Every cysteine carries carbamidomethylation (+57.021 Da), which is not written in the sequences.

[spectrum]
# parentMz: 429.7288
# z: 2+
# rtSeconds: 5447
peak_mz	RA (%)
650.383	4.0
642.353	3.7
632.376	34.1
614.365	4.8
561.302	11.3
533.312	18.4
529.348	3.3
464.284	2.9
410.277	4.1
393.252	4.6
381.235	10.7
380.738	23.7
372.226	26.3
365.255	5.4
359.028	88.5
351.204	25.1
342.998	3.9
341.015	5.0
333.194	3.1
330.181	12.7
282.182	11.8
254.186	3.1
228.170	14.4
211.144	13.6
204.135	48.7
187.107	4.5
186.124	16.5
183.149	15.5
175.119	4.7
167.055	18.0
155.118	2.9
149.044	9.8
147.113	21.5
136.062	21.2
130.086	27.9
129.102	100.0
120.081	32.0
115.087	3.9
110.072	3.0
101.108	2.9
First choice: KVS[+79.9663]LFGK (prob. 0.99)
Modified residues: phosphorylation on S3; Explained intensity: 59%; Bond coverage: 5 of 6; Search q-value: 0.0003; Taxon: Homo sapiens
Fragment matches: 147.113: y1 | 204.135: y2 | 351.204: y3 | 464.284: y4 | 228.170: b2 | 129.102: y1-H2O | 130.086: y1-NH3 | 186.124: y2-H2O | 187.107: y2-NH3 | 333.194: y3-H2O | 533.312: y5-H3PO4 | 632.376: y6-H3PO4 | 211.144: b2-NH3 | 410.277: b4-H3PO4 | 614.365: b6-H3PO4 | 101.108: a1 | 380.738: precursor-H3PO4++ | 120.081: immonium F

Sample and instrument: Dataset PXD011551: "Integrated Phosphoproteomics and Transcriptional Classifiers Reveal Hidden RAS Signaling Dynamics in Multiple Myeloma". In terms of species, the sample is from Homo sapiens. Sample conditions: health: multiple myeloma; strain: AMO-1; extract: phosphopeptide enrichment (Fe3+-IMAC). Digestion was done with trypsin. Which instrument and fragmentation? Q Exactive Plus and HCD.